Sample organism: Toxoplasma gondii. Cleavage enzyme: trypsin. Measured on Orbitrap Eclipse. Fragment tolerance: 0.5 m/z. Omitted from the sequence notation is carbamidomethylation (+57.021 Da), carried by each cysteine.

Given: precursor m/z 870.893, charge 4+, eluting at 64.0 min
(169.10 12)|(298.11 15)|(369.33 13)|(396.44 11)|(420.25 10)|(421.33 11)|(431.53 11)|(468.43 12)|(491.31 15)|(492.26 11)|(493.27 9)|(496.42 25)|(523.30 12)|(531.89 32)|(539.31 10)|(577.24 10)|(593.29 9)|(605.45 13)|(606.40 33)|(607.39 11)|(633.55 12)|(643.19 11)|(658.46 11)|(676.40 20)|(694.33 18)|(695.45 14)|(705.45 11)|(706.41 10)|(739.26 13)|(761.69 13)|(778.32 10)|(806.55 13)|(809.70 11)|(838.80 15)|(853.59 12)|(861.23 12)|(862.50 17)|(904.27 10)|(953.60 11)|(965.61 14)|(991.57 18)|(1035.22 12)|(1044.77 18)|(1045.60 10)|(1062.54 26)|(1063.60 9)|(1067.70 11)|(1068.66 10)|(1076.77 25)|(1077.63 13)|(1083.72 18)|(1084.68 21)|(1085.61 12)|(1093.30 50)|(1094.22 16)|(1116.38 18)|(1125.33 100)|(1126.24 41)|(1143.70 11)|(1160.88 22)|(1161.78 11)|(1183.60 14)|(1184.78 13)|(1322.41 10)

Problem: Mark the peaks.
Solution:
  420.25 y4
  491.31 y5 +A
  606.40 y6 +D
  705.45 y7 +V
  806.55 y8 +T
  953.60 y9 +M(+15.99)
  1183.60 y11 +DD
  1076.77 y21(2+)
  1125.33 y22(2+) +P
  1160.88 y23(2+) +A
  593.29 b6
  694.33 b7 +T
  991.57 b10 +PAE
  1062.54 b11 +A
  531.89 b11(2+)
  676.40 b7-H2O
  853.59 b18-H2O(2+)
  862.50 b9 or b18(2+)
  607.39 y6 isotope
  1063.60 b11 isotope
  1184.78 y11 isotope

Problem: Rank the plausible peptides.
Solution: AM(+15.99)ESSATPAEAVAPPPEALSSGETDDM(+15.99)TVDATTAK 99%

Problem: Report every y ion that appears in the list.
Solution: y4, y5, y6, y7, y8, y9, y11, y21, y22 and y23.

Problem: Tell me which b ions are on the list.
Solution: b6, b7, b10 and b11.

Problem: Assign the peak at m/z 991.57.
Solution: The peak at m/z 991.57 comes from b10, that is, the first 10 residues (AMESSATPAE), charge 1+.

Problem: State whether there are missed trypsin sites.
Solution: No site was missed.